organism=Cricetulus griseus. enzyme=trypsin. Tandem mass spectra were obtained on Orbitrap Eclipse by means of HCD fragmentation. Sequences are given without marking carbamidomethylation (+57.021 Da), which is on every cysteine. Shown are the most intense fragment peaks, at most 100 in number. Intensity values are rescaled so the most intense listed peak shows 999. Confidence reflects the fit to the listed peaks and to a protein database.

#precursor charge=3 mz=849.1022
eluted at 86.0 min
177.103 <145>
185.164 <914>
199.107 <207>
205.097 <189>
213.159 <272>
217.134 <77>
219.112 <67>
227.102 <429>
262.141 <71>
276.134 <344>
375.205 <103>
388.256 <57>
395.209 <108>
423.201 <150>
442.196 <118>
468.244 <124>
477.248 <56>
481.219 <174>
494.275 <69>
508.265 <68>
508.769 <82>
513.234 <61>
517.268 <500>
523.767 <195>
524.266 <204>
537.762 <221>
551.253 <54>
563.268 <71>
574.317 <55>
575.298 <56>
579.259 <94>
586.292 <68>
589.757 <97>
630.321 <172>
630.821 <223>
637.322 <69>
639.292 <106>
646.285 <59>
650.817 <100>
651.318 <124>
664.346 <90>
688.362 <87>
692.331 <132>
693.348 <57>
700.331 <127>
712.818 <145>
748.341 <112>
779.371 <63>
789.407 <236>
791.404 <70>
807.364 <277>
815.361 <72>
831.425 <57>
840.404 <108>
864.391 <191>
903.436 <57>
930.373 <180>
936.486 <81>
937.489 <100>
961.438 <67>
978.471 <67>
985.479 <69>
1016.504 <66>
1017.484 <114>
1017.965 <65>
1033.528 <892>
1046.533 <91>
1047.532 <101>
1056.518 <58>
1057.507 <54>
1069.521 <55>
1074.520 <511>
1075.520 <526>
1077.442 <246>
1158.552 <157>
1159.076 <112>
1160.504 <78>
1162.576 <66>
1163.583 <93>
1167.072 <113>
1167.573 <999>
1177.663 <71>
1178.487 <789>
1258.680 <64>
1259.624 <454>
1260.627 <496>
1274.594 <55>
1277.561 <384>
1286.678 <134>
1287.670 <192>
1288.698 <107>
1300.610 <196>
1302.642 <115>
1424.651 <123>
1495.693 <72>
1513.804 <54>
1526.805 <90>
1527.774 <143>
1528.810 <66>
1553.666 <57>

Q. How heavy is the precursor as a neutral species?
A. 2544.285 Da, calculated as (m/z − 1.00728) × 3.

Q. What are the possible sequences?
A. VIPSQEHLDGPLPEPFTNGEIQK
Assignment confidence: 99%
Lower-ranked matches: none close

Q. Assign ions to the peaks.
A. [(185.164, "a2"), (1033.528, "y9"), (517.268, "y9++"), (1260.627, "y11 isotope"), (1259.624, "y11"), (213.159, "b2"), (789.407, "y7"), (630.821, "y11++ isotope"), (630.321, "y11++"), (1158.552, "y21-NH3++"), (423.201, "internal-HLDG"), (1286.678, "b12"), (692.331, "internal-PSQEHL"), (442.196, "internal-PSQE"), (1167.072, "y21++"), (395.209, "y7++"), (937.489, "y17-H2O++"), (1163.583, "y10 isotope"), (1526.805, "y14"), (688.362, "y6"), (508.769, "y9-H2O++ isotope"), (936.486, "y8"), (791.404, "b7"), (637.322, "b6-NH3"), (508.265, "y9-H2O++"), (1162.576, "y10"), (1016.504, "y9-NH3"), (1258.680, "a12"), (646.285, "internal-PFTNGE"), (388.256, "y3"), (574.317, "y5")]

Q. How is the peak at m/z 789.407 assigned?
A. Peak at m/z 789.407, assigned y7: the last 7 residues (TNGEIQK), charge 1+.

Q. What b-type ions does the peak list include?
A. b2, b7 and b12.

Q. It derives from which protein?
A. Na(+)/H(+) exchange regulatory cofactor NHE-RF (Slc9a3r1, G3GTH2), residues 239 to 261 (not unique: other genes encoding it, 2).

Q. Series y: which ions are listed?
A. y3, y5, y6, y7, y8, y9, y10, y11, y14 and y21.